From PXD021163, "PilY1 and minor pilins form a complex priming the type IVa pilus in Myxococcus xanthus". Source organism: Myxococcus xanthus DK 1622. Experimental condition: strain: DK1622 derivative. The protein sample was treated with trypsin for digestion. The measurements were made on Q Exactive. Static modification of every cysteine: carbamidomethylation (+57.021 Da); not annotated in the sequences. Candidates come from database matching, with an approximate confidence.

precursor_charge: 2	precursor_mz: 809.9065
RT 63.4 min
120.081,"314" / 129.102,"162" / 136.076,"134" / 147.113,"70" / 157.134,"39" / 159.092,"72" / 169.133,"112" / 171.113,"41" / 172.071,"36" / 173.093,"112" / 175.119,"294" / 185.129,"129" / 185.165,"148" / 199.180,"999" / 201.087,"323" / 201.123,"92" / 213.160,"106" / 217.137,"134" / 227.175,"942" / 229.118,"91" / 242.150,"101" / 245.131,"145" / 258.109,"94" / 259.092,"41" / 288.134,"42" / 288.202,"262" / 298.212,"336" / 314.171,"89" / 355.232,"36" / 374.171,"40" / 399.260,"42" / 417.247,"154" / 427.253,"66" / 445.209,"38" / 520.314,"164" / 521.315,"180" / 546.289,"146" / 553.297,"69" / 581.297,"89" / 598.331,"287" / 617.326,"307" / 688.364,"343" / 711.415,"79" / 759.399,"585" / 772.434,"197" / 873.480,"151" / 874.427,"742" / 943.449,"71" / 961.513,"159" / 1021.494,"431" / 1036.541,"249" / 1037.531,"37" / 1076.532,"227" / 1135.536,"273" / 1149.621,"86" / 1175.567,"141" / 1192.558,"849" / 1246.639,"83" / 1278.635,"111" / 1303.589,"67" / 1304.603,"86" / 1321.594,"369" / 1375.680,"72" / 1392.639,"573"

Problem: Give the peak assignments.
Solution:
  175.119 y1 +R
  288.202 y2 +I
  417.247 y3 +E
  546.289 y4 +E
  617.326 y5 +A
  688.364 y6 +A
  759.399 y7 +A
  874.427 y8 +D
  1021.494 y9 +F
  1135.536 y10 +N
  1192.558 y11 +G
  1321.594 y12 +E
  1392.639 y13 +A
  227.175 b2 +LL
  298.212 b3 +A
  427.253 b4 +E
  1303.589 y12-H2O
  581.297 b6-NH3
  199.180 a2
  399.260 a4
  157.134 int(LA-CO)
  172.071 int(GN)
  173.093 int(AE-CO)
  185.129 int(LA)
  201.087 int(AE)
  258.109 int(AEG)
  259.092 int(EE)
  314.171 int(LAE)
  120.081 F immonium
  1304.603 y12-H2O isotope

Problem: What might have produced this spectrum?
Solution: LLAEGNFDAAAEEIR
Estimated confidence: secure
Looks chimeric with: LMEAVDSYIPTPQR (2+), giving b2 245.131, b3 374.171, b4 445.209, y5 598.331, y6 711.415, y8 961.513, y9 1076.532, y11 1246.639, y12 1375.680